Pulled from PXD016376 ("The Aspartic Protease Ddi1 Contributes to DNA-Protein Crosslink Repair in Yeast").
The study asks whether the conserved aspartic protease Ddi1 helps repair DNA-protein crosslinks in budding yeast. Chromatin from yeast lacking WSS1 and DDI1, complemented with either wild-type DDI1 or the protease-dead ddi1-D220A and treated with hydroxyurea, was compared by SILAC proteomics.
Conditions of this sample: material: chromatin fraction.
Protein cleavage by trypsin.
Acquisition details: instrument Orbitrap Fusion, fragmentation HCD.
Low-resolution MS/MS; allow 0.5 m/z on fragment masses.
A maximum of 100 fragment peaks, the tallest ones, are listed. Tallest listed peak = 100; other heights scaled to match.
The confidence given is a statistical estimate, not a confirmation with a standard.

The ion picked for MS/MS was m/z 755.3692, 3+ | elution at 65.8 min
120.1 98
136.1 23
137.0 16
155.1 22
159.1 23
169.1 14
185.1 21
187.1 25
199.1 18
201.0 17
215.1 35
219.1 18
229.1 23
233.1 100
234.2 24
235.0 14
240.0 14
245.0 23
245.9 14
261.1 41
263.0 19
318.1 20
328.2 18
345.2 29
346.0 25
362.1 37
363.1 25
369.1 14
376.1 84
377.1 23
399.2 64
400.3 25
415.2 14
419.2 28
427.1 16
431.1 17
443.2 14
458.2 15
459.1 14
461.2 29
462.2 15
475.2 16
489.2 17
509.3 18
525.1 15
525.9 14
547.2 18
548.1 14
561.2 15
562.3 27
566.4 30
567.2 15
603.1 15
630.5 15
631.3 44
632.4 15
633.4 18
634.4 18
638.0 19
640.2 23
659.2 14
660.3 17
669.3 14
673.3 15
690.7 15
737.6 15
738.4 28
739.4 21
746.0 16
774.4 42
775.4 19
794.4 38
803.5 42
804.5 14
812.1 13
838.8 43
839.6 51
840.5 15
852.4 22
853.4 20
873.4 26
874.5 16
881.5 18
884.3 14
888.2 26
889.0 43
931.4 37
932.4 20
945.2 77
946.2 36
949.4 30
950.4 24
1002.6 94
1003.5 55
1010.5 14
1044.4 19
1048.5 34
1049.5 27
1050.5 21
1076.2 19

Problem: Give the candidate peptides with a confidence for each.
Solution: IFDLVAMEATELHYPDYAR(+10)
How sure: very strong

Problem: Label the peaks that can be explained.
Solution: immonium F at 120.1; immonium Y at 136.1; y1 at 185.1; a2 at 233.1; b2 at 261.1; b3 at 376.1; b3 iso1 at 377.1; y3 at 419.2; a4 at 461.2; b4 at 489.2; y5 at 631.3; y5 iso1 at 632.4; y10++ at 638.0; y11++ at 673.3; y6 at 794.4; y13++ at 803.5; y14++ at 838.8; y7 at 931.4; y7 iso1 at 932.4; y16++ at 945.2; y17++ at 1002.6; y8 at 1044.4; y18++ at 1076.2

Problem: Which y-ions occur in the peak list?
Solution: y1, y3, y5, y6, y7, y8, y10, y11, y13, y14, y16, y17 and y18.